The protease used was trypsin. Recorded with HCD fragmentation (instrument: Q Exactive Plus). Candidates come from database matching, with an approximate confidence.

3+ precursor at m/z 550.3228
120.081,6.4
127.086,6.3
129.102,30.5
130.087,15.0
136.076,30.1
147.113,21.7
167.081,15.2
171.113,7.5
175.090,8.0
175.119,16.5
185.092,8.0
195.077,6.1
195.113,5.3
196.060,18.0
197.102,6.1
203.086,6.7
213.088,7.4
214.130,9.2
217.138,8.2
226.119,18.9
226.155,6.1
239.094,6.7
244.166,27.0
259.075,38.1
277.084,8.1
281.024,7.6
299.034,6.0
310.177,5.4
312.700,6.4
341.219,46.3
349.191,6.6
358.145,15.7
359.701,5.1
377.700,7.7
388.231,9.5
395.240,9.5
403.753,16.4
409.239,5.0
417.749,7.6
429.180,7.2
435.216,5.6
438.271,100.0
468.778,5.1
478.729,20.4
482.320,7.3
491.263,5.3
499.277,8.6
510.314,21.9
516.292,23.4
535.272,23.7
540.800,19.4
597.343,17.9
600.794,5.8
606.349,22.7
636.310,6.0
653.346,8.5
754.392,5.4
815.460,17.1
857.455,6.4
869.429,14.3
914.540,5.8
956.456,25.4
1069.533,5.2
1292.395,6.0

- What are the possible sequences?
    GRPKAPQVYTIPPPK (confidence 99%)

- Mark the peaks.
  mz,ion
129.102,y1-H2O
130.087,y1-NH3
136.076,Imm-Y
147.113,y1
171.113,y3++
195.113,PP internal
197.102,b2-NH3
214.130,b2
226.119,PQ internal
226.155,y2-H2O
244.166,y2
341.219,y3
359.701,b7-NH3++
409.239,b8-NH3++
417.749,b8++
438.271,y4
482.320,a5
499.277,b9++
510.314,b5
540.800,b10-H2O++
597.343,b11-H2O++
606.349,b11++
815.460,y7
914.540,y8
Likely also present: EM[Oxidation]VAMLSDTHQAAAR, charge 3, m/z 549.59; its peaks: y1 175.119, b2 277.084, y4 388.231, y5 516.292, y6 653.346, y7 754.392, y9 956.456, y10 1069.533